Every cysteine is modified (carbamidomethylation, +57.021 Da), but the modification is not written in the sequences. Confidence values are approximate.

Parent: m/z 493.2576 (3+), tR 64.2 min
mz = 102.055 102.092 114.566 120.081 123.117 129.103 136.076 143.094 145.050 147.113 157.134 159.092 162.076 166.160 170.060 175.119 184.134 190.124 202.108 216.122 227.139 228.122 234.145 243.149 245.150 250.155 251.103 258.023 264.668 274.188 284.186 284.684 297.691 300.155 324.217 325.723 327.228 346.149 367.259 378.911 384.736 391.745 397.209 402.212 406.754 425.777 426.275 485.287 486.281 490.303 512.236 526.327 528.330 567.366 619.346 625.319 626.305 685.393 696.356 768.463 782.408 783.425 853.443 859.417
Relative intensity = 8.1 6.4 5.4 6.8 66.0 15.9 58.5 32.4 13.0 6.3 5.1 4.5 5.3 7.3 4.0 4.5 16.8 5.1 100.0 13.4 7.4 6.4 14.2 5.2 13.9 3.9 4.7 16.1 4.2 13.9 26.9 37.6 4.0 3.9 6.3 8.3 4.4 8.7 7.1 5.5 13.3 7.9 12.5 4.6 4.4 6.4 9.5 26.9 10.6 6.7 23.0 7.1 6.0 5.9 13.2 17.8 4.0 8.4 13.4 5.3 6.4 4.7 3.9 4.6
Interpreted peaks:
y1+ +K: 147.113
y2+ +S: 234.145
y3+ +Y: 397.209
y4+ +D: 512.236
y5+ +I: 625.319
y6+ +A: 696.356
y7+ +Y: 859.417
b4+: 490.303
b5+ +E: 619.346
b6+ +Y: 782.408
b7+ +A: 853.443
y1-H2O+: 129.103
int(AID): 300.155
immonium E: 102.055
immonium F: 120.081
immonium Y: 136.076
Top candidate: KTFIEYAIDYSK (0.99)
Modifications: none; Intensity explained: 26%; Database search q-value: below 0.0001; Protein: Enoyl-(Acyl carrier protein) reductase (Esi_0036_0144, D8LLF7); Protein's organism: Ectocarpus siliculosus; Order taken from the database: K1-I4

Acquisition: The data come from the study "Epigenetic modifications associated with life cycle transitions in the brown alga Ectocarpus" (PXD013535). Species of origin: Ectocarpus siliculosus. Recorded for this sample: strain: Ec32; material: histones from isolated nuclei; extract: acid-extracted histones, SDS-PAGE gel band, protease digest. The proteins had been digested by trypsin. Instrument used: Q Exactive HF-X. Fragmentation used: HCD.